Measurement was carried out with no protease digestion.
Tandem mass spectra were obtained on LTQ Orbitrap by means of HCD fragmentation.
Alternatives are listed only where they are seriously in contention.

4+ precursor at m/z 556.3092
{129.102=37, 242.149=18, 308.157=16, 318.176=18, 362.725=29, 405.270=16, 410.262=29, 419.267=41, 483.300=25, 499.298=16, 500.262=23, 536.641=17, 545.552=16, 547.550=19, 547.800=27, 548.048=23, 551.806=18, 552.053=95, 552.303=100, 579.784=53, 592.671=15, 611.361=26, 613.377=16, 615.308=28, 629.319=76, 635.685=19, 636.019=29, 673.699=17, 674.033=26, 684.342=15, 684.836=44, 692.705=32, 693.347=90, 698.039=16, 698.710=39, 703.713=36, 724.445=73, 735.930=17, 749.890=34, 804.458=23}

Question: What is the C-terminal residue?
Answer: K, lysine.

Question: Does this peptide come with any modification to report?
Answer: No, there is none to report.

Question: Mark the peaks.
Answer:
318.176	y3 +NGK
615.308	y6 +PAE
308.157	y6 2+
579.784	y10 2+
629.319	y11 2+ +V
693.347	y12 2+ +Q
749.890	y13 2+ +I
500.262	y13 3+
703.713	y18 3+
242.149	b2 +IQ
499.298	b4 +RT
724.445	b6 +PK
362.725	b6 2+
419.267	b7 2+ +I
483.300	b8 2+ +Q
735.930	b12 2+
804.458	b13 2+ +H
536.641	b13 3+
592.671	b15 3+ +PA
635.685	b16 3+ +E
673.699	b17 3+ +N
692.705	b18 3+ +G
129.102	y1-H2O
684.342	y12-H2O 2+
684.836	y12-NH3 2+
410.262	b7-H2O 2+
551.806	parent-H2O 4+
552.053	parent-NH3 4+
552.303	parent-NH3 4+ isotope
636.019	b16 3+ isotope
674.033	b17 3+ isotope

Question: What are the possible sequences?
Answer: IQRTPKIQVYSRHPAENGK - confident, 99%

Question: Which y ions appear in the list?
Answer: y3, y6, y10, y11, y12, y13 and y18.

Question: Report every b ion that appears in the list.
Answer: b2, b4, b6, b7, b8, b12, b13, b15, b16, b17 and b18.

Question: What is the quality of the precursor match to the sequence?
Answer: The calculated value is m/z 556.3093, and the resulting error is -0.1 ppm.